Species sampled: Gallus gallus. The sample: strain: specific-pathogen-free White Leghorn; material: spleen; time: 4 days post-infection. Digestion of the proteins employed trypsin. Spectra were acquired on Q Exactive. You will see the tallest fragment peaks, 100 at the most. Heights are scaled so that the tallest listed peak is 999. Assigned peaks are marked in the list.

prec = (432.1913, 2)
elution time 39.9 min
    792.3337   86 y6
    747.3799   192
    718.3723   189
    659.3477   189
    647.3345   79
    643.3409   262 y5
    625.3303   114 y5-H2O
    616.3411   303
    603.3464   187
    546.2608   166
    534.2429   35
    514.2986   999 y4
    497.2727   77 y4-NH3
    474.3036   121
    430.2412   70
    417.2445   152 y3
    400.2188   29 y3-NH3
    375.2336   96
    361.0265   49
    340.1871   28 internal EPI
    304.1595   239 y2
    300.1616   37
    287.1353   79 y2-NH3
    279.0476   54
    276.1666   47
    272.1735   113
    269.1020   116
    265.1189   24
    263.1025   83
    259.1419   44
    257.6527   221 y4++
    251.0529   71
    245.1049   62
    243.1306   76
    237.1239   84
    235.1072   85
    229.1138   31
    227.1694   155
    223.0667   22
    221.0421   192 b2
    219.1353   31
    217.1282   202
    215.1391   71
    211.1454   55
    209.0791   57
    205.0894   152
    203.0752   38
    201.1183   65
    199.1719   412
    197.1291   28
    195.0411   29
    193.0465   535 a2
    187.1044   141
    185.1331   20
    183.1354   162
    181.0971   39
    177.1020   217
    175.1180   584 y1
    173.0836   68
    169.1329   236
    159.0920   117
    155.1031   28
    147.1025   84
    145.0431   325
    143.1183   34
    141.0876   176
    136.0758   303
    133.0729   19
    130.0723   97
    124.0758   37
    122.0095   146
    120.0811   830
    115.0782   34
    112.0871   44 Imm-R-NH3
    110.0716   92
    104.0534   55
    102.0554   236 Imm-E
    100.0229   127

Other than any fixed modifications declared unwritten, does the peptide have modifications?
Yes, methylthio (MMTS) blocking on C2.

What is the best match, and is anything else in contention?
1. AC[Methylthio]EPIER	99%

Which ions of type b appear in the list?
b2.

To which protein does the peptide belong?
CD44 antigen (CD44, A0A8V1A8P7), residues 129 to 135 (not unique: other genes encoding it, 1).

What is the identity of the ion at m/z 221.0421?
That peak, m/z 221.0421, is b2: the first 2 residues (AC), charge 1+.